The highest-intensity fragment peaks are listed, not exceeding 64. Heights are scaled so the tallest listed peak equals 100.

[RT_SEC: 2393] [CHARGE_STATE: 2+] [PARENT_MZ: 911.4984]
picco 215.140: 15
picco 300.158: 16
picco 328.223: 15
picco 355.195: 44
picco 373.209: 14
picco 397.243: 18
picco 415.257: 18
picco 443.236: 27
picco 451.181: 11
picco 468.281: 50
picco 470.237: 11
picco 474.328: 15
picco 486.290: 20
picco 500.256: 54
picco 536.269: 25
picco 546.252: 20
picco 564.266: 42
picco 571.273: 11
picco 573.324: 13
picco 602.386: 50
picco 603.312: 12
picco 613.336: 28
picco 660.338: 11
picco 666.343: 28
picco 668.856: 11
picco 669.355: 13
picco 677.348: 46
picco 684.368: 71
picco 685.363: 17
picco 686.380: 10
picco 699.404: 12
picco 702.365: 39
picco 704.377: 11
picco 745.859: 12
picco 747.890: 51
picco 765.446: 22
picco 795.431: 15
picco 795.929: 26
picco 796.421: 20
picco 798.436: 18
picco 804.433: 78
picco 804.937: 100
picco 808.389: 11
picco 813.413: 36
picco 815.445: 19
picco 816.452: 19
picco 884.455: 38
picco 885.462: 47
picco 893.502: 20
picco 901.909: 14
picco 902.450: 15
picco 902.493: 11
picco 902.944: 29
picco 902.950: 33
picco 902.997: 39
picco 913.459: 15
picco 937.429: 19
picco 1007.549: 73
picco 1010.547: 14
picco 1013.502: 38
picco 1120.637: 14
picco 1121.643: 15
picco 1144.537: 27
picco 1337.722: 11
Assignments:
- b2, 215.140
- b3, 328.223
- b4-H2O, 397.243
- b4, 415.257
- b5-H2O, 468.281
- y4, 474.328
- b5, 486.290
- b6, 573.324
- y5, 602.386
- y11-NH3^2+, 660.338
- y11^2+, 668.856
- y11^2+ M+1, 669.355
- b7, 702.365
- y12^2+, 704.377
- y13^2+, 747.890
- y6, 765.446
- y14-H2O^2+, 795.431
- y14-NH3^2+, 795.929
- y14^2+, 804.433
- y14^2+ M+1, 804.937
- b8, 815.445
- b8 M+1, 816.452
- y7, 893.502
- precursor-H2O^2+, 902.493
- precursor-NH3^2+, 902.997
- y8, 1007.549
- y9, 1120.637
- y9 M+1, 1121.643
Candidate peptides:
  TILSASEINQYQTLIK (confidence 0.99)
Chemical formula: C81H136N20O27; Calculated mass: 1820.9884 Da; Mass error: -3.4 ppm; Explained intensity: 47%; Bond coverage: 11 of 15; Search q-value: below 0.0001; Observed mass: 1820.982 Da

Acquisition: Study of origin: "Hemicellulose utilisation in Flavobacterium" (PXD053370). The sample was taken from Flavobacterium sp. F52. Sample details: strain: DSM2064 (UW101); material: whole cells; medium: minimal A medium with xyloglucan. Protein digestion was performed with trypsin. The instrument was Orbitrap Fusion.